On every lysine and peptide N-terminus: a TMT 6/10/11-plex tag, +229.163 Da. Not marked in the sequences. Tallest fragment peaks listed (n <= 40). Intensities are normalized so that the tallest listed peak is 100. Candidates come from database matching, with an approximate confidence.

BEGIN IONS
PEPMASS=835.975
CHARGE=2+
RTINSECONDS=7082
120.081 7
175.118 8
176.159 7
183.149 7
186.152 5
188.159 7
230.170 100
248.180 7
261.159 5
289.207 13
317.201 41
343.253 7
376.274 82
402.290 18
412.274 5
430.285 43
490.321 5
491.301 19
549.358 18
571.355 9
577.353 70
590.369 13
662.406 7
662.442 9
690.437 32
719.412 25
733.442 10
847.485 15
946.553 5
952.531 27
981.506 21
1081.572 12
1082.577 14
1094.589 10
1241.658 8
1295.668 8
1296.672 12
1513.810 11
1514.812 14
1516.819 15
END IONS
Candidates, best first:
- SLFIFDEVDK: high
PTMs: only the fixed ones; Molecular formula: C73[13C]8H125N13[15N]2O22; Calculated monoisotopic mass: 1669.9333 Da; Backbone bonds with an ion: 8 of 9; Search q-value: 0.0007; Neutral mass: 1669.935 Da
Assigned peaks:
- 120.08: imm F
- 230.17: whole tag
- 261.16: LF internal
- 289.21: a1
- 317.20: b1
- 376.27: y1
- 402.29: a2
- 412.27: b2-18
- 430.29: b2
- 491.30: y2
- 549.36: a3
- 577.35: b3
- 590.37: y3
- 662.44: a4
- 690.44: b4
- 719.41: y4
- 952.53: b6
- 981.51: y6
- 1081.57: b7
- 1082.58: b7 13C
- 1094.59: y7
- 1241.66: y8
- 1295.67: b9
- 1296.67: b9 13C

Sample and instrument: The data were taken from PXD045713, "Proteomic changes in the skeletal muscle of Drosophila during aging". The sample originates from Drosophila melanogaster. The study asks how the skeletal muscle proteome of Drosophila changes with age, as part of work on the ubiquitin-conjugating enzyme UBE2D/eff in proteostasis. Thoraces from young (1-week) and old (8-week) male w1118 flies (5 biological replicates each) were TMT-labelled, pooled and fractionated, so every run holds all samples. Recorded for this sample: run type: fraction series; strain: w1118; material: thorax (skeletal muscle), male; mixed conditions: age 1 week and 8 weeks; fraction: 2. The digest was prepared with trypsin. These are HCD spectra acquired on Orbitrap Fusion.